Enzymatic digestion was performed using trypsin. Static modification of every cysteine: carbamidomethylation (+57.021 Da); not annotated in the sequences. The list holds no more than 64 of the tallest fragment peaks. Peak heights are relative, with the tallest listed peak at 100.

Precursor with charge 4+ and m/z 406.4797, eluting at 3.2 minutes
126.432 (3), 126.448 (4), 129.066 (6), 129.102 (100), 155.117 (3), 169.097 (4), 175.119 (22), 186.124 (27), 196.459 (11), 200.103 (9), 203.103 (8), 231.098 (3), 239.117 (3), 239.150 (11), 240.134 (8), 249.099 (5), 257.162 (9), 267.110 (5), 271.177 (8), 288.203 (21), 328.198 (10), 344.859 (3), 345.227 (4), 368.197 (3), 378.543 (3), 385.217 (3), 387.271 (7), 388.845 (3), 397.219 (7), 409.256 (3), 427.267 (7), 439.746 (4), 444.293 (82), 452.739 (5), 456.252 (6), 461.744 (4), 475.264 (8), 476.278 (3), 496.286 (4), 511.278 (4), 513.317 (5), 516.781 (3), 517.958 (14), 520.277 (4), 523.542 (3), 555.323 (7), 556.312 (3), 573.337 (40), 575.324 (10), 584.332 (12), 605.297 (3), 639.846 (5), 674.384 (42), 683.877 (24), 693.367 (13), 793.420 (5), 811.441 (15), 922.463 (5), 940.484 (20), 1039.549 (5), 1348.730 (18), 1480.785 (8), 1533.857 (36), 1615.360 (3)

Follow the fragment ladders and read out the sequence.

The precursor ion at m/z 406.4797 carries charge 4+, so its neutral mass is 1621.890 Da.

y series, C-terminal residue first, counted from water plus a proton (19.018):
y1 175.119: +156.101 = R
y2 288.203: +113.084 = L/I
y3 387.271: +99.068 = V
y4 444.293: +57.022 = G
y5 573.337: +129.044 = E
y6 674.384: +101.047 = T
y7 811.441: +137.057 = H
y8 940.484: +129.043 = E
y9 1039.549: +99.065 = V
Whole peptide (MH+) minus the last y ion: 583.35 = a gap, left open

With a proton (1.007) as the starting point, the b ladder from the N-terminus reads:
b? 129.066: +128.059 = a gap (could be Q, or A + G, in either order)
b? 257.162: +128.096 = K
b? 328.198: +71.036 = A
b? 456.252: +128.054 = Q

b 456.252 plus y 1039.549 differs from the neutral mass plus two protons by 128.10 = K

That gives <128.059>KAQKVEHTEGVLR; these steps do not settle the rest. I and L are not distinguished.

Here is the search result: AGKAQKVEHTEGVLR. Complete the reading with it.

- AG: calculated 128.059, observed 128.059
Peptide mass: 1621.890 Da (calculated).

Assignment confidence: 99%
Peak assignments: 129.066 b2+ | 175.119 y1+ | 186.124 internal-GK | 200.103 internal-AQ | 203.103 internal-TE-CO | 231.098 internal-TE | 239.150 b3-H2O+ | 240.134 b3-NH3+ | 249.099 internal-EH-H2O | 257.162 b3+ | 267.110 internal-EH | 271.177 y2-NH3+ | 288.203 y2+ | 328.198 b4+ | 385.217 internal-GKAQ | 387.271 y3+ | 397.219 y7-H2O++ | 427.267 y4-NH3+ | 444.293 y4+ | 456.252 b5+ | 461.744 y8-H2O++ | 475.264 b9++ | 511.278 y9-H2O++ | 516.781 b10-H2O++ | 517.958 y14+++ | 520.277 y9++ | 555.323 y5-H2O+ | 556.312 y5-NH3+ | 573.337 y5+ | 575.324 y10-H2O++ | 584.332 y10++ | 639.846 y11-NH3++ | 674.384 y6+ | 683.877 y12++ | 811.441 y7+ | 940.484 y8+ | 1039.549 y9+ | 1348.730 y12-H2O+ | 1533.857 y14-H2O+